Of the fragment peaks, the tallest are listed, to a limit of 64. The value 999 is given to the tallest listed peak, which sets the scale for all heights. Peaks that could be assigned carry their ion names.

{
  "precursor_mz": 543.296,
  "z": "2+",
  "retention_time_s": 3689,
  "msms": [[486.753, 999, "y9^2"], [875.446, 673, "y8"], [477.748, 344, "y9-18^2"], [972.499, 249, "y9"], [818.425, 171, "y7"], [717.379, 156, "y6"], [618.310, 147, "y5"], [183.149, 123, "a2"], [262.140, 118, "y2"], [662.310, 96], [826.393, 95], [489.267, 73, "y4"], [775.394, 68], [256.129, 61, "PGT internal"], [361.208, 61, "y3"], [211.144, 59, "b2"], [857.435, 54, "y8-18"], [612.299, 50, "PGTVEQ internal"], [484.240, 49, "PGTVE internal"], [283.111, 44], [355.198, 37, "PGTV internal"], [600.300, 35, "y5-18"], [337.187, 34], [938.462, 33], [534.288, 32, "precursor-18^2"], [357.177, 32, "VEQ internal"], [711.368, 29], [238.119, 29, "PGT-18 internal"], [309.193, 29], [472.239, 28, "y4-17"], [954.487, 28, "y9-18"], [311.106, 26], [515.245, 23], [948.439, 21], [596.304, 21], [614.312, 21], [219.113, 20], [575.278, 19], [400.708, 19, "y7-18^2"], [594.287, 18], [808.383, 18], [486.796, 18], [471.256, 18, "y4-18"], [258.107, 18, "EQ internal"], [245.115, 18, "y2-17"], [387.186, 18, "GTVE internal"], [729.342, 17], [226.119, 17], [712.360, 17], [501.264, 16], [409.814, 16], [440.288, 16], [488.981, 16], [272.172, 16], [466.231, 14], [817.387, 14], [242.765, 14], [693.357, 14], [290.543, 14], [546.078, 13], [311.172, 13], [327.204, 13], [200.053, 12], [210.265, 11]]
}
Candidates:
1. LPGTVEQVDK (confidence 99%)
Modifications: none; Formula: C47H80N12O17; Intensity explained: 80%; Cleavages seen: 8 of 9; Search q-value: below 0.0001; Protein: Light-independent protochlorophyllide reductase subunit B (bchB, Q9F715); Position in protein: 72-81; Protein's organism: Chlorobaculum tepidum; Neutral mass: 1084.577 Da; Order taken from the database: D9-K10
Apparently also in the isolation window: M(ox)YLSGEVDR, 2+, precursor 543.25. Ions: 311.106 b2, 575.278 y5, 662.310 y6, 775.394 y7, 938.462 y8

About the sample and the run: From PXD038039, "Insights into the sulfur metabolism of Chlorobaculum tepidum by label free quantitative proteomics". The sample was taken from Chlorobaculum tepidum TLS. Conditions of this sample: material: whole cell lysate; time: 20 hours post incubation. Digestion was done with trypsin. Tandem mass spectra were obtained by HCD.